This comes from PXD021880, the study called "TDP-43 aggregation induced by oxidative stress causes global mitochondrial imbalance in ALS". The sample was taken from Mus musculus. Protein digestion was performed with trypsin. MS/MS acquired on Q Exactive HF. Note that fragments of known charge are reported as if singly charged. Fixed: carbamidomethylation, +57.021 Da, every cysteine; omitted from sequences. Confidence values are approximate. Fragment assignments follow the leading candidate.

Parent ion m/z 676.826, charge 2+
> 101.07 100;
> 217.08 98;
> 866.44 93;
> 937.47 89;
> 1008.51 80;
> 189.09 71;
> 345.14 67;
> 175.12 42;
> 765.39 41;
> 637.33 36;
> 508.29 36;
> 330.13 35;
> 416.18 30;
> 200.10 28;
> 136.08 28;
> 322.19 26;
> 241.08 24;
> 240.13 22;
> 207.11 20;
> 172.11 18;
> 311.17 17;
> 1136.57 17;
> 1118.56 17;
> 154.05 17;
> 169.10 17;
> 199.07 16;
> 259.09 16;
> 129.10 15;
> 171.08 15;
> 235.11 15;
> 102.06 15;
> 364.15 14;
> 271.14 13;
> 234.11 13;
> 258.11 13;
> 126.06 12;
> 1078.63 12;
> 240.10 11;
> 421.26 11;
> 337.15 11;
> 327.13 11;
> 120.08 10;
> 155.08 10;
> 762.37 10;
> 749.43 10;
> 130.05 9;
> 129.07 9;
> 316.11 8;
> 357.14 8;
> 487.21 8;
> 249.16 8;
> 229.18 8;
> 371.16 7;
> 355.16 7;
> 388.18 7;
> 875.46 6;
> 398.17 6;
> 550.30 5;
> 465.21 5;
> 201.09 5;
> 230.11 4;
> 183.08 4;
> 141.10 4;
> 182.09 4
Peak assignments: 101.07 is Imm-Q; 217.08 is b2; 866.44 is y7; 937.47 is y8; 1008.51 is y9; 189.09 is a2; 345.14 is b3; 175.12 is y1; 765.39 is y6; 637.33 is y5; 508.29 is y4; 416.18 is b4; 200.10 is internal QA; 322.19 is y2; 172.11 is internal QA-CO; 1136.57 is y10; 1118.56 is y10-H2O; 199.07 is b2-H2O; 102.06 is Imm-E; 271.14 is internal QAA; 258.11 is internal EQ; 240.10 is internal EQ-H2O; 421.26 is y3; 327.13 is b3-H2O; 120.08 is Imm-F; 487.21 is b5; 388.18 is a4; 398.17 is b4-H2O; 230.11 is internal TQ
Call: SEQAATQESVFR
Confidence: 99%
Mods: none
Theoretical neutral mass: 1351.6368 Da
Matched intensity: 70%
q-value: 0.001
Source protein: Ribosome biogenesis protein NOP53 (Nop53, Q8BK35)
Observed mass: 1351.637 Da
Order not shown by the fragments: S1-E2